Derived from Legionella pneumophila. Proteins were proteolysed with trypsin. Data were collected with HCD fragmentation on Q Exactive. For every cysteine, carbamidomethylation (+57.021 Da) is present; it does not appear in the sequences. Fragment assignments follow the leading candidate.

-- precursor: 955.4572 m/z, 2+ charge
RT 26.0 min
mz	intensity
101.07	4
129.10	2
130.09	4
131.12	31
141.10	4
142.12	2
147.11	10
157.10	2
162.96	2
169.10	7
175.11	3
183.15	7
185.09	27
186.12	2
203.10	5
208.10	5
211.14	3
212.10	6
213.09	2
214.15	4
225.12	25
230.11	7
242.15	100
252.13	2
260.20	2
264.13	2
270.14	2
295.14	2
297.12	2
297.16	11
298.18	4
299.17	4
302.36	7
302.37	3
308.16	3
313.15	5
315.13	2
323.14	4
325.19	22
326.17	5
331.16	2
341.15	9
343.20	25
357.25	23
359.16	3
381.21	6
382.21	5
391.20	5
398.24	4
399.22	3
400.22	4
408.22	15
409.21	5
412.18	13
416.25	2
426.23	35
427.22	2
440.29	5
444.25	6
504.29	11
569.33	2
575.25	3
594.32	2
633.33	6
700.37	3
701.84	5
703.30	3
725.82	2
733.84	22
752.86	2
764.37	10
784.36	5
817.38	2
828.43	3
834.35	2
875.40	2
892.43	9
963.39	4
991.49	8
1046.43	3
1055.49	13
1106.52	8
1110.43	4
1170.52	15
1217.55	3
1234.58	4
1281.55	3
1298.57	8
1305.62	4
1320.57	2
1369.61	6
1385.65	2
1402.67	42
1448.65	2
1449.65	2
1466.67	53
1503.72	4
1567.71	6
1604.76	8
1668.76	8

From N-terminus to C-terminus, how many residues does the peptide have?
The peptide has 16 residues.

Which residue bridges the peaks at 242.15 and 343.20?
The spacing of 101.05 matches threonine (T), whose residue mass is 101.05.

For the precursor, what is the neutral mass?
That works out to 1908.900 Da: (m/z − 1.00728) × 2.

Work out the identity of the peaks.
mz,ion
101.07,imm(Q)
129.10,y1-H2O+
130.09,y1-NH3+
141.10,internal-PA-CO
147.11,y1+
169.10,internal-PA
175.11,internal-TT-CO
183.15,internal-PI-CO
185.09,internal-TT-H2O
203.10,internal-TT
211.14,internal-PI
212.10,internal-QT-H2O
214.15,a2+
225.12,b2-NH3+
230.11,internal-QT
242.15,b2+
252.13,internal-TPA-H2O
260.20,y2+
270.14,internal-TPA
297.16,internal-PAQ
313.15,internal-QTT-H2O
315.13,internal-AQD
325.19,b3-H2O+
326.17,b3-NH3+
331.16,internal-QTT
343.20,b3+
357.25,y3+
412.18,internal-PAQD
416.25,a4+
426.23,b4-H2O+
427.22,b4-NH3+
440.29,y4-CH4SO+
444.25,b4+
504.29,y4+
569.33,y5-CH4SO+
575.25,internal-PAQDY
594.32,b6-H2O+
633.33,y5+
700.37,y6-CH4SO+
701.84,y12-CH4SO++
703.30,internal-PAQDYQ
733.84,y12++
764.37,y6+
784.36,y13++
828.43,y7-CH4SO+
875.40,y7-NH3+
892.43,y7+
991.49,y8-CH4SO+
1055.49,y8+
1106.52,y9-CH4SO+
1170.52,y9+
1234.58,y10-CH4SO+
1281.55,y10-NH3+
1298.57,y10+
1305.62,y11-CH4SO+
1369.61,y11+
1402.67,y12-CH4SO+
1448.65,y12-H2O+
1449.65,y12-NH3+
1466.67,y12+
1503.72,y13-CH4SO+
1567.71,y13+
1604.76,y14-CH4SO+
1668.76,y14+

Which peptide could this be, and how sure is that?
LQTTPAQDYQMEM(ox)PIK (confident)

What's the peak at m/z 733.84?
m/z 733.84: y12++, the last 12 residues (PAQDYQMEMPIK), charge 2+.

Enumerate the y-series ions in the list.
y1, y2, y3, y4, y5, y6, y7, y8, y9, y10, y11, y12, y13 and y14.